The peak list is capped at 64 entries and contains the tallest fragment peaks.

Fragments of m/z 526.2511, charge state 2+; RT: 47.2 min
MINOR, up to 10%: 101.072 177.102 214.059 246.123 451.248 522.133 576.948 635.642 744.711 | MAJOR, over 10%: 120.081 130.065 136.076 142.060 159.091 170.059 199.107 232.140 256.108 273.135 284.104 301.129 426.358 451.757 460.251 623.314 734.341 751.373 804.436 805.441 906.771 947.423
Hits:
1. NWQYLDGR [secure, 99%]
Elemental formula: C47H66N14O14
Calculated monoisotopic mass: 1050.4883 Da
Precursor mass error: -0.6 ppm
Share of listed intensity explained: 64%
Bonds covered: 4 of 7
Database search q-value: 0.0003
Residues whose order the peaks leave open: N1-W2, L5-D6, G7-R8
Marked peaks: 232.14 = y2; 460.25 = y4; 623.31 = y5; 751.37 = y6; 301.13 = b2; 734.34 = y6-NH3; 284.10 = b2-NH3; 273.14 = a2; 101.07 = imm. Q; 136.08 = imm. Y; 159.09 = imm. W

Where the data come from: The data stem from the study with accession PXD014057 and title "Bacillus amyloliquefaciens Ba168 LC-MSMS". Sample source (organism): Bacillus amyloliquefaciens. Sample details: strain: Ba168 (CGMCC 6462); material: culture supernatant proteins; medium: inorganic nitrogen medium (glucose, ammonium sulfate); time: 72 h; extract: ammonium sulfate precipitate, tryptic digest. Digestion was done with trypsin. Instrument = Q Exactive.